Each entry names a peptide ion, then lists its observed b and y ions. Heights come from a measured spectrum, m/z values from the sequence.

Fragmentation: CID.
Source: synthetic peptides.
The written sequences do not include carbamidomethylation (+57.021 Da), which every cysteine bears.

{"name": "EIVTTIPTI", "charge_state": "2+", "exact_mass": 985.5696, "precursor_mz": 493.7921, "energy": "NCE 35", "msms": [[233.150,24,"y2"],[243.134,22,"b2"],[330.202,100,"y3"],[342.202,6,"b3"],[443.250,46,"b4"],[443.286,46,"y4"],[544.298,2,"b5"],[544.334,2,"y5"],[645.382,7,"y6"],[657.382,44,"b6"],[744.450,35,"y7"],[754.435,29,"b7"],[855.482,91,"b8"],[857.534,83,"y8"]]}

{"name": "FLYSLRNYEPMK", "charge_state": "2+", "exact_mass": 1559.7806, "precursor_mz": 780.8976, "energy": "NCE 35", "msms": [[261.160,3,"b2"],[278.153,4,"y2"],[375.206,40,"y3"],[391.181,1,"y6++"],[424.223,2,"b3"],[469.232,1,"y7++"],[504.249,2,"y4"],[511.255,2,"b4"],[529.277,1,"b8++"],[569.290,4,"y9++"],[593.798,1,"b9++"],[624.339,1,"b5"],[642.325,7,"b10++"],[650.821,20,"y10++"],[667.312,5,"y5"],[707.363,7,"y11++"],[707.845,7,"b11++"],[894.483,4,"b7"],[937.456,6,"y7"],[1050.540,4,"y8"],[1057.547,11,"b8"],[1137.572,8,"y9"],[1186.589,100,"b9"],[1283.642,4,"b10"],[1300.635,8,"y10"],[1413.719,3,"y11"],[1414.682,17,"b11"]]}

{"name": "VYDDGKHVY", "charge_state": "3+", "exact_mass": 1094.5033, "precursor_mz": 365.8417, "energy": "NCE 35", "msms": [[182.081,5,"y1"],[263.139,7,"b2"],[273.655,1,"y4++"],[281.150,3,"y2"],[302.166,40,"y5++"],[359.680,7,"y6++"],[378.166,2,"b3"],[408.188,6,"b7++"],[417.193,26,"y7++"],[418.208,8,"y3"],[457.722,3,"b8++"],[493.193,10,"b4"],[498.725,100,"y8++"],[546.303,1,"y4"],[550.214,1,"b5"],[603.325,1,"y5"],[678.309,1,"b6"],[718.352,1,"y6"],[815.368,1,"b7"],[833.379,1,"y7"]]}

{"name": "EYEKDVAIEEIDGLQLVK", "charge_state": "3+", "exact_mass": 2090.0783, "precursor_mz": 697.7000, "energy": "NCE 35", "msms": [[244.166,1,"y4++"],[246.181,4,"y2"],[293.113,1,"b2"],[329.218,1,"y6++"],[333.142,1,"b5++"],[359.265,7,"y3"],[382.677,1,"b6++"],[418.195,1,"b7++"],[422.156,1,"b3"],[443.274,3,"y8++"],[474.737,2,"b8++"],[487.324,22,"y4"],[507.795,1,"y9++"],[539.259,4,"b9++"],[550.251,2,"b4"],[572.316,4,"y10++"],[600.408,7,"y5"],[603.780,25,"b10++"],[628.858,2,"y11++"],[657.429,25,"y6"],[660.322,19,"b11++"],[664.377,2,"y12++"],[665.278,3,"b5"],[713.911,1,"y13++"],[717.835,7,"b12++"],[746.346,9,"b13++"],[764.346,2,"b6"],[771.425,1,"y14++"],[772.456,38,"y7"],[802.888,12,"b14++"],[835.383,4,"b7"],[835.472,4,"y15++"],[866.917,16,"b15++"],[885.540,10,"y8"],[899.993,1,"y16++"],[923.459,20,"b16++"],[948.467,12,"b8"],[972.994,100,"b17++"],[981.525,1,"y17++"],[1014.583,5,"y9"],[1077.510,4,"b9"],[1143.626,3,"y10"],[1206.552,7,"b10"],[1256.710,1,"y11"],[1319.637,1,"b11"],[1491.685,1,"b13"],[1604.769,1,"b14"],[1845.912,1,"b16"]]}

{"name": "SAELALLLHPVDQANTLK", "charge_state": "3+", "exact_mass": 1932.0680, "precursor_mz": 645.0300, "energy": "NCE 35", "msms": [[238.147,1,"y4++"],[260.197,1,"y2"],[273.666,1,"y5++"],[288.119,12,"b3"],[337.695,1,"y6++"],[361.245,1,"y3"],[395.209,1,"y7++"],[401.203,14,"b4"],[472.240,21,"b5"],[474.779,11,"b9++"],[493.269,58,"y9++"],[523.306,1,"b10++"],[546.325,1,"y5"],[561.799,89,"y10++"],[585.324,15,"b6"],[618.341,45,"y11++"],[630.353,1,"b12++"],[674.883,71,"y12++"],[694.383,1,"b13++"],[698.408,29,"b7"],[729.901,1,"b14++"],[731.425,53,"y13++"],[766.943,100,"y14++"],[789.410,3,"y7"],[811.492,22,"b8"],[823.485,58,"y15++"],[837.446,1,"b16++"],[888.007,71,"y16++"],[888.479,71,"y8"],[923.525,1,"y17++"],[948.551,20,"b9"],[985.531,10,"y9"],[1045.604,1,"b10"],[1122.590,1,"y10"],[1144.672,1,"b11"],[1387.758,1,"b13"]]}

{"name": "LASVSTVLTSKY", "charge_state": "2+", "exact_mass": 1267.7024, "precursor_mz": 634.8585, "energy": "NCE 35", "msms": [[182.081,14,"y1"],[185.128,4,"b2"],[272.160,4,"b3"],[310.176,6,"y2"],[371.229,6,"b4"],[397.208,14,"y3"],[406.232,2,"y7++"],[458.261,8,"b5"],[498.256,30,"y4"],[499.282,9,"y9++"],[544.322,100,"b11++"],[559.309,9,"b6"],[578.316,7,"y11++"],[611.340,29,"y5"],[658.377,16,"b7"],[710.408,9,"y6"],[771.461,10,"b8"],[811.456,11,"y7"],[872.509,18,"b9"],[898.488,37,"y8"],[959.541,19,"b10"],[997.556,6,"y9"],[1084.589,25,"y10"],[1087.636,63,"b11"],[1155.626,2,"y11"]]}

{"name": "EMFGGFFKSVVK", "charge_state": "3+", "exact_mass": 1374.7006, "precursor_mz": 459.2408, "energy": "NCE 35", "msms": [[147.113,1,"y1"],[173.128,1,"y3++"],[216.644,1,"y4++"],[246.181,1,"y2"],[261.090,1,"b2"],[280.692,1,"y5++"],[345.250,1,"y3"],[354.226,4,"y6++"],[408.159,1,"b3"],[427.760,8,"y7++"],[432.282,3,"y4"],[456.271,1,"y8++"],[465.180,1,"b4"],[472.720,1,"b8++"],[484.782,100,"y9++"],[516.236,1,"b9++"],[558.316,82,"y10++"],[560.377,1,"y5"],[615.305,1,"b11++"],[623.836,1,"y11++"],[707.445,1,"y6"]]}